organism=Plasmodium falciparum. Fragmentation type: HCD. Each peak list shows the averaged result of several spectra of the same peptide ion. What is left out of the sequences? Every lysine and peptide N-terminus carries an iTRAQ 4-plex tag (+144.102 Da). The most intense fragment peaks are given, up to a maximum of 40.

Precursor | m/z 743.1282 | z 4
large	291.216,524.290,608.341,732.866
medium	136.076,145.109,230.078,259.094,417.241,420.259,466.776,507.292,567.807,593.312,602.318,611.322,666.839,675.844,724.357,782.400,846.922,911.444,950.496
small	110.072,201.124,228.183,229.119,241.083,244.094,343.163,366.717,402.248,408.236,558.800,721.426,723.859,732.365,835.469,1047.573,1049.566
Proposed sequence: KNSNTVDSSENVEEVVDNLTSEK (confidence 0.99)
Chemical formula: C114[13C]9H205N32[15N]3O49
Matched intensity: 93%
Assignments: 732.866 b11++; 291.216 y1+; 608.341 y4+; 524.290 b7++; 507.292 y3+; 675.844 b10++; 782.400 b12++; 417.241 b5++; 602.318 b9-H2O++; 567.807 b8++; 420.259 y2+; 666.839 b10-H2O++; 950.496 y7+; 846.922 b13++; 259.094 internal-EE; 911.444 b14++; 145.109 tag ion; 230.078 internal-DN; 724.357 b11-NH3++; 611.322 b9++; 466.776 b6++; 1047.573 b7+; 835.469 y6+; 229.119 internal-VE; 558.800 b8-H2O++; 201.124 internal-TV; 1049.566 y8+; 408.236 b5-H2O++; 402.248 y2-H2O+; 721.426 y5+; 241.083 internal-EE-H2O; 366.717 b4++; 723.859 b11-H2O++; 244.094 internal-EN; 343.163 internal-ENV